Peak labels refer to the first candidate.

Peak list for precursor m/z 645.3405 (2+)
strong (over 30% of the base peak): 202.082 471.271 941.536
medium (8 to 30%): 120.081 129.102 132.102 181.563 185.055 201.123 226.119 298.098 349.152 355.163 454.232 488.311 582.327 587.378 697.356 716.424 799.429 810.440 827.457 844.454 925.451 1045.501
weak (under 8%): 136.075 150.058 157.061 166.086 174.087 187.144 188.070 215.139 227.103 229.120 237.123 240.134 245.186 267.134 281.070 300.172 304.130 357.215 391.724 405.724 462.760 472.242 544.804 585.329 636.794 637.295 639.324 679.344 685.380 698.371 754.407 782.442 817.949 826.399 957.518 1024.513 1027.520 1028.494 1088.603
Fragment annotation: y1 +L (132.102), y2 +L (245.186), y4 +KD (488.311), y5 +V (587.378), y6 +E (716.424), y8 +PQ (941.536), y8^2+ (471.271), y9 +F (1088.603), y9^2+ (544.804), b2 +SN (202.082), b3 +F (349.152), b9 (1045.501), y7-NH3 (827.457), y8-NH3^2+ (462.760), b2-NH3 (185.055), a2 (174.087), internal EV-CO (201.123), internal PQ (226.119), internal EV (229.120), internal PQE (355.163), internal EVK (357.215), internal PQEV (454.232), internal EVKD (472.242), internal PQEVK (582.327), internal PQEVKD (697.356), F immonium (120.081)
Top hit: SNFPQEVKDLL [99%]
Molecular formula: C58H92N14O19 | Matched intensity: 62% | Cleavages seen: 7 of 10 | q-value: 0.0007 | Species: Homo sapiens | Measured neutral mass: 1288.666 Da | Residues whose order the peaks leave open: S1-N2, P4-Q5, K8-D9

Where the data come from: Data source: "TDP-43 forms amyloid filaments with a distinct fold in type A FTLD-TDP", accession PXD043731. This sample is of Homo sapiens origin. Digest: chymotrypsin. How were the spectra acquired? On Orbitrap Eclipse, using HCD.